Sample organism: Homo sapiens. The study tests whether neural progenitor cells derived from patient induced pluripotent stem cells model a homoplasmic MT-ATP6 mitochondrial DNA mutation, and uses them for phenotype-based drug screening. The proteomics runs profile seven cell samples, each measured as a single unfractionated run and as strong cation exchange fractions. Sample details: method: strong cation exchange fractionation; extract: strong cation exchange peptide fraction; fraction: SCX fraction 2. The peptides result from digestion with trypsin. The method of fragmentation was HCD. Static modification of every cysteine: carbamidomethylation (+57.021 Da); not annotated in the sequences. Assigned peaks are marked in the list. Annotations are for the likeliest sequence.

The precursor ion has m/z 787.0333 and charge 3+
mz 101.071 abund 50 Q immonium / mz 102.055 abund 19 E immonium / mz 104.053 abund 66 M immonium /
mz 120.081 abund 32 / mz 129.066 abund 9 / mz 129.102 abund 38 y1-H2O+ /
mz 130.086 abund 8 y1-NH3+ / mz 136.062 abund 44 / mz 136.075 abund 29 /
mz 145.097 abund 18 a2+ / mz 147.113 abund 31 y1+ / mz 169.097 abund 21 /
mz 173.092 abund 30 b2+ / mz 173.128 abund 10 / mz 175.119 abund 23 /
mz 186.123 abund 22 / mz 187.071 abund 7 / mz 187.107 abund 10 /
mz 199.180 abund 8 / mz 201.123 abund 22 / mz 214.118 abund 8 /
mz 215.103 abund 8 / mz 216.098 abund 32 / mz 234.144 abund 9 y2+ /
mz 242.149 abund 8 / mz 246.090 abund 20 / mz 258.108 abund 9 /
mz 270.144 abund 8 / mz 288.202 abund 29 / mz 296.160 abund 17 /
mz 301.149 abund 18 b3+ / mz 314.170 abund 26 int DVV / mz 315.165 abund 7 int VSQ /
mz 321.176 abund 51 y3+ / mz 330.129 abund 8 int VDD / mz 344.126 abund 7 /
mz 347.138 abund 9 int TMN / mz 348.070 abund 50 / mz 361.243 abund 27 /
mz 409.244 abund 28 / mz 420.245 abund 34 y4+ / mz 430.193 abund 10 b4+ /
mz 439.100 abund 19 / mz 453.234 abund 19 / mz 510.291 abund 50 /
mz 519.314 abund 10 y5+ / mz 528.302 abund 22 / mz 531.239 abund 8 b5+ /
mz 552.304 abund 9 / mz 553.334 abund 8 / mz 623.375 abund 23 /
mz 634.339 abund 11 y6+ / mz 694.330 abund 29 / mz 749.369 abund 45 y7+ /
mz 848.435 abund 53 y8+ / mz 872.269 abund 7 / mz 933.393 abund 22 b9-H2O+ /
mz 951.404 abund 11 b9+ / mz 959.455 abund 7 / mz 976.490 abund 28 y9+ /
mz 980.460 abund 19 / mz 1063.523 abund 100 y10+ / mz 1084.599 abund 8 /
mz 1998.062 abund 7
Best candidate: TAQETSTMTMNVSQVDDVVSSK as its M+1 isotope
Match confidence: good
Other candidates: none
Modified residues: none; Monoisotopic mass: 2357.0727 Da; Source protein: Protein ELYS (AHCTF1, Q8WYP5); Order not fixed by the main ion series: T1-A2, S6-T9, M10-V12